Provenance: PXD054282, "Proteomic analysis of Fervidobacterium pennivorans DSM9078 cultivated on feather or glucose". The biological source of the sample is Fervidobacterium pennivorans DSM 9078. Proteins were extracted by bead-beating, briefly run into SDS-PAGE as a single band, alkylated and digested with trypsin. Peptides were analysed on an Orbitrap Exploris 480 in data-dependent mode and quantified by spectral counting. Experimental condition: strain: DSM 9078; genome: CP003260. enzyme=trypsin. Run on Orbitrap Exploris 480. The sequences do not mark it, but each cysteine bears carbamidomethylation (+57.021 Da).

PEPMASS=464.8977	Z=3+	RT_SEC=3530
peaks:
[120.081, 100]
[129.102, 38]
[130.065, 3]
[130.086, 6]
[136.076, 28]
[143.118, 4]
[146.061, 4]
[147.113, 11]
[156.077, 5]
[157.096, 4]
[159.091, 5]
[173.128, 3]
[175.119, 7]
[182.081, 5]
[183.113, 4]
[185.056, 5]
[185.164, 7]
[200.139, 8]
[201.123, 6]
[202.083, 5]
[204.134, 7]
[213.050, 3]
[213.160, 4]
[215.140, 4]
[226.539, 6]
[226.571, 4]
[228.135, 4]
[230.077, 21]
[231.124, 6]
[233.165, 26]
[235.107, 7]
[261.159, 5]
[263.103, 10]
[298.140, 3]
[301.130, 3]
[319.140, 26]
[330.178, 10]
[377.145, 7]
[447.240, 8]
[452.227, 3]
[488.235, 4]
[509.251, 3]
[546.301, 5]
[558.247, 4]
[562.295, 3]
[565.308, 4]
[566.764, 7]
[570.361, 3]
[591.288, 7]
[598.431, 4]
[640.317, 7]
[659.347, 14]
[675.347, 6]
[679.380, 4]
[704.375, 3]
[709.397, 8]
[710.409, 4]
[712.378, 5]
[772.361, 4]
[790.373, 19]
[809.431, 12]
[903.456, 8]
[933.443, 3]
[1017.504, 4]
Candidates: {"LFDNLDEVKHY": 0.99}
Modifications: none; Precursor mass error: -0.6 ppm; Backbone bonds with an ion: 9 of 10; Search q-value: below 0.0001; Taxon: Fervidobacterium pennivorans
Identified fragments:
  120.081 Imm-F
  136.076 Imm-Y
  182.081 y1
  200.139 internal-NL-CO
  202.083 internal-DN-CO
  228.135 internal-NL
  230.077 internal-DN
  233.165 a2
  235.107 internal-FD-CO
  261.159 b2
  263.103 internal-FD
  301.130 y2-H2O
  319.140 y2
  377.145 internal-FDN
  447.240 y3
  452.227 y7^2
  509.251 y8^2
  546.301 y4
  558.247 y9-NH3^2
  566.764 y9^2
  675.347 y5
  772.361 y6-H2O
  790.373 y6
  903.456 y7
  1017.504 y8